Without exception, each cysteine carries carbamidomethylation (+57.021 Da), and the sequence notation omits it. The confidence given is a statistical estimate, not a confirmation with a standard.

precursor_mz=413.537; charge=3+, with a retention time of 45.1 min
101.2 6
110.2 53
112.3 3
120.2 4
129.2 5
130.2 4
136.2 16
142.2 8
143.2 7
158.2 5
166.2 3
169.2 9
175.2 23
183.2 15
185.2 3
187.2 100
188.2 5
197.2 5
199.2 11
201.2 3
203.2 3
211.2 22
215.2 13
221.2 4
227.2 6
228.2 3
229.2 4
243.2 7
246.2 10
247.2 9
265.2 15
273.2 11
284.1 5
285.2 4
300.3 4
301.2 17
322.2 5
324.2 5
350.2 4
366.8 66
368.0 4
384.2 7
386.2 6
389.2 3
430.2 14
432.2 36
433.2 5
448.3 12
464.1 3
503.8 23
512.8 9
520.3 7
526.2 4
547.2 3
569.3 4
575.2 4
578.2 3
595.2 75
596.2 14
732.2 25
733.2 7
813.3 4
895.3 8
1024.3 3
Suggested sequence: TIEYHYWAR (0.99)
Mods: none
Formula: C59H79N15O15
Measured neutral mass: 1237.589 Da
Explained peaks:
175.2	y1
246.2	y2
432.2	y3
595.2	y4
732.2	y5
366.8	y5^2+
895.3	y6
448.3	y6^2+
512.8	y7^2+
569.3	y8^2+
215.2	b2
229.2	y2-NH3
503.8	y7-H2O^2+
197.2	b2-H2O
187.2	a2
110.2	immonium H
136.2	immonium Y
433.2	y3 iso1
596.2	y4 iso1
733.2	y5 iso1

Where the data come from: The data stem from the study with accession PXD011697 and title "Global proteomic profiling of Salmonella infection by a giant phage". The biological material was derived from Salmonella phage SPN3US. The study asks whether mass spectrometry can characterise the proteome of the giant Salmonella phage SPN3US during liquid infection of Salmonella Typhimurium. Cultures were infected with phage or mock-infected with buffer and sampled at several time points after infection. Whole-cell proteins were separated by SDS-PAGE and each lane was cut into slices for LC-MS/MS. Recorded for this sample: material: cells; medium: M9CA medium with glucose. Protease for the digest: trypsin. Recorded on Orbitrap Fusion Lumos. The fragment scans are low resolution (about ±0.5 m/z).